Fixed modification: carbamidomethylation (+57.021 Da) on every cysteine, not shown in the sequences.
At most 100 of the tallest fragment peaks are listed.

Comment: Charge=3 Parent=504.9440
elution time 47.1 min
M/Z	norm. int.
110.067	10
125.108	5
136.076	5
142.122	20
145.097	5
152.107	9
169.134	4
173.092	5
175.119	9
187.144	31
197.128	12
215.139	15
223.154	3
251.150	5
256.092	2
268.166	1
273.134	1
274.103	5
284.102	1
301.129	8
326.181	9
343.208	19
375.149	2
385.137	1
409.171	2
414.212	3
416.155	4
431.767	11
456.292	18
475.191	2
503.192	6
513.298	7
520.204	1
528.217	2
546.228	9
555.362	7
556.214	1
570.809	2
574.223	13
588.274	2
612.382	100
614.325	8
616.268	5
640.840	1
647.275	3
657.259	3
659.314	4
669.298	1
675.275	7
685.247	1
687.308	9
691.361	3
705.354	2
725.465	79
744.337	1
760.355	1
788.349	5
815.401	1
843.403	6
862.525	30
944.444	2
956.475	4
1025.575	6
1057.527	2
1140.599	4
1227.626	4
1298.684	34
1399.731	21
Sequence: LTASDYHLGVLPAR [0.99]
Calculated monoisotopic mass: 1511.8096 Da
Intensity explained: 76%
Bonds covered: 12 of 13
From protein: Vps41 beta-propeller domain-containing protein (SMACR_07507, A0A8S8ZB61)
Protein positions: 564-577
Measured neutral mass: 1511.810 Da
Order taken from the database: P12-A13
Assignments: [(136.08, "Imm-Y"), (145.10, "TA-CO internal"), (173.09, "TA internal"), (175.12, "y1"), (187.14, "a2"), (197.13, "b2-H2O"), (215.14, "b2"), (223.15, "HL-CO internal"), (251.15, "HL internal"), (256.09, "ASD-H2O internal"), (268.17, "b3-H2O"), (273.13, "YH-CO internal"), (274.10, "ASD internal"), (301.13, "YH internal"), (326.18, "y3-NH3"), (343.21, "y3"), (375.15, "TASD internal"), (414.21, "YHL internal"), (416.16, "DYH internal"), (431.77, "y8++"), (456.29, "y4"), (513.30, "y9++"), (555.36, "y5"), (570.81, "y10++"), (612.38, "y6"), (614.33, "y11++"), (640.84, "y12-H2O++"), (691.36, "y13-H2O++"), (725.47, "y7"), (760.36, "a7"), (788.35, "b7"), (862.53, "y8"), (1057.53, "b10"), (1298.68, "y12"), (1399.73, "y13")]

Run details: The origin of the sample is Sordaria macrospora. Peptides were produced with trypsin as the protease.